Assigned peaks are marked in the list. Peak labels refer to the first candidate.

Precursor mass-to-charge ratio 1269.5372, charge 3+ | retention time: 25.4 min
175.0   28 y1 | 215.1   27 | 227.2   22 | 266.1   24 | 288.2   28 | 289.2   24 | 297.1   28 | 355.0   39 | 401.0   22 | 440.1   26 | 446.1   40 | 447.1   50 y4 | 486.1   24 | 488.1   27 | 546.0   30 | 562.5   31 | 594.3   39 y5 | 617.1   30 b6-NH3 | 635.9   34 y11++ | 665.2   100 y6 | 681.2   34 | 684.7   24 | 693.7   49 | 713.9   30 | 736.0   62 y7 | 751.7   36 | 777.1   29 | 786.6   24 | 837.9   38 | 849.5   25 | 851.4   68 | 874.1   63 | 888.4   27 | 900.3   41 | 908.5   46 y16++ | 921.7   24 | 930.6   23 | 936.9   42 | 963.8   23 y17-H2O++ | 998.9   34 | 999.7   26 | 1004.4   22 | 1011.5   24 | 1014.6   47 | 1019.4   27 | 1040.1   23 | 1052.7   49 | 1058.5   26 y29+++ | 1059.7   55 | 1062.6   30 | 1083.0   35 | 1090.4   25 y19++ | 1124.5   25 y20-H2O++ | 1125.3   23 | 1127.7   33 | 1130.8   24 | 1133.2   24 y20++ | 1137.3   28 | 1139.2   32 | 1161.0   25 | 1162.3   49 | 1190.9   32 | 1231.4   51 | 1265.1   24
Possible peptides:
1. GIDNSFGSPDVHNNSSAYEDAEDDFYSHAAFSANR (0.90)
Error: +2.8 ppm; Share of listed intensity explained: 24%; Bond coverage: 10 of 34; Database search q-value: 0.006; Source protein: E3 SUMO-protein ligase RanBP2 (Nup358, A0A0B4K7J2); Location: 803-837; Organism: Drosophila melanogaster; Order taken from the database: G1-F6, G7-S15, A17-E19, D20-D24, F25-H28, S32-N34

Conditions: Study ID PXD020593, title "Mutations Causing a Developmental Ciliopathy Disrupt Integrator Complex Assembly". Species listed for the study: Drosophila melanogaster and Homo sapiens. Digestion was done with trypsin. The data come from Orbitrap Fusion. Fragments were measured at unit resolution, so match them within 0.5 m/z.